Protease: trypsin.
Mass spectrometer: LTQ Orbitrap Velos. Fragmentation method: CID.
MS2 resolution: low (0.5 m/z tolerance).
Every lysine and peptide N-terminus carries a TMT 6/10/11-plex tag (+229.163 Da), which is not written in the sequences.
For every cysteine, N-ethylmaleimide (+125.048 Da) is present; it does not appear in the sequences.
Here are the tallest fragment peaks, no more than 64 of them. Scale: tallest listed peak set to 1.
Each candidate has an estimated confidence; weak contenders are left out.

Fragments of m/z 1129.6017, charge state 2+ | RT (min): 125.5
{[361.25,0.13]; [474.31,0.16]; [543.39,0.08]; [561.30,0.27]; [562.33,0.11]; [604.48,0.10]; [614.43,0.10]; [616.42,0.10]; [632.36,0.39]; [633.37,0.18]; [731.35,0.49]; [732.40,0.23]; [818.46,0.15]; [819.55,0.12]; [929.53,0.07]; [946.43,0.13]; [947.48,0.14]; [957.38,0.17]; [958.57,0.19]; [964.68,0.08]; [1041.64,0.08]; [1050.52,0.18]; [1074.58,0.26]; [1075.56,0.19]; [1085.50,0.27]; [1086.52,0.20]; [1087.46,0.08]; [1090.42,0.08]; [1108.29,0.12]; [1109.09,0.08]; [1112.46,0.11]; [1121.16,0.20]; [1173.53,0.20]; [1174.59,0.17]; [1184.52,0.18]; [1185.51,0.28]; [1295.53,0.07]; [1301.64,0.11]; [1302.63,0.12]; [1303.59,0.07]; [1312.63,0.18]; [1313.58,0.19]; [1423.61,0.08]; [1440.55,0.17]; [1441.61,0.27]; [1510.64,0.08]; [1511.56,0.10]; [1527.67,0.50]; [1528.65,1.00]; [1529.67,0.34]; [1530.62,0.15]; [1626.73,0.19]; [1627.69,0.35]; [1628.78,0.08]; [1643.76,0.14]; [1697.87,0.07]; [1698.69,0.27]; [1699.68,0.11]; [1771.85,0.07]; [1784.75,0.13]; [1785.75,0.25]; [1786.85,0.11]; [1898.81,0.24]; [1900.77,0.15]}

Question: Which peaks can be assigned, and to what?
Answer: 616.42: y5 | 957.38: y7 +CI | 1085.50: y8 +Q | 543.39: y8^2+ | 1184.52: y9 +V | 1312.63: y10 +Q | 1440.55: y11 +Q | 1527.67: y12 +S | 1626.73: y13 +V | 1697.87: y14 +A | 1784.75: y15 +S | 361.25: b1 +M | 474.31: b2 +L | 561.30: b3 +S | 632.36: b4 +A | 731.35: b5 +V | 818.46: b6 +S | 946.43: b7 +Q | 1074.58: b8 +Q | 1173.53: b9 +V | 1301.64: b10 +Q | 1295.53: y10-17 | 1423.61: y11-17 | 1510.64: y12-17 | 929.53: b7-17 | 562.33: b3 iso1 | 633.37: b4 iso1 | 732.40: b5 iso1 | 1075.56: b8 iso1 | 1086.52: y8 iso1 | 1174.59: b9 iso1

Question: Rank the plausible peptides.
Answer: MLSAVSQQVQCIQEALR (0.99)

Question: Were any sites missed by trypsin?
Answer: No missed cleavages.